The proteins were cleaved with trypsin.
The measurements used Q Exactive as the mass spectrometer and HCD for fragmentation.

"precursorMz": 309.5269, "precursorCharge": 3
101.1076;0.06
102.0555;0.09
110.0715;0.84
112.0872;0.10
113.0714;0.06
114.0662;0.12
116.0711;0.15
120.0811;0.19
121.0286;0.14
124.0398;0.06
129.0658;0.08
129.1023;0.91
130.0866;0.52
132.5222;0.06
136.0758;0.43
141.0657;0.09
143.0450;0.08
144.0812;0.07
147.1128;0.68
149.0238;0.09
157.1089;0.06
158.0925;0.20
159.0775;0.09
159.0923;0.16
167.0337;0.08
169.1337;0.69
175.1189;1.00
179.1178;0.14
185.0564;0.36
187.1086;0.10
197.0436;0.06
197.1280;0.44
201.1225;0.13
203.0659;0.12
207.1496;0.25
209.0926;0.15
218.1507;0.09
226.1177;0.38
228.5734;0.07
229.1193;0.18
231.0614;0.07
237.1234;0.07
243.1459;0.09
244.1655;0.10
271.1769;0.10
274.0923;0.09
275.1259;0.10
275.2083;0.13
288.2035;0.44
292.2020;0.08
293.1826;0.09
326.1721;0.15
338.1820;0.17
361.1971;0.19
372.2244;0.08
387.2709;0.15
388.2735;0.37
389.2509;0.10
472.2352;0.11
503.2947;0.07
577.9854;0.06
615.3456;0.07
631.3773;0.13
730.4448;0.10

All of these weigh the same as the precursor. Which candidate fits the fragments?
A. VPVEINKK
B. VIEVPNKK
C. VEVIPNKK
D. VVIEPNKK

Candidate A, VPVEINKK.

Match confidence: near certain, 98%
Peak annotations:
- Imm-K, 101.1076
- Imm-E, 102.0555
- y1-18, 129.1023
- y1-17, 130.0866
- y1, 147.1128
- a2, 169.1337
- b2-18, 179.1178
- b2, 197.1280
- y2, 275.2083
- int. PVE, 326.1721
- y3-17, 372.2244
- y3, 389.2509
- y5, 631.3773
- y6, 730.4448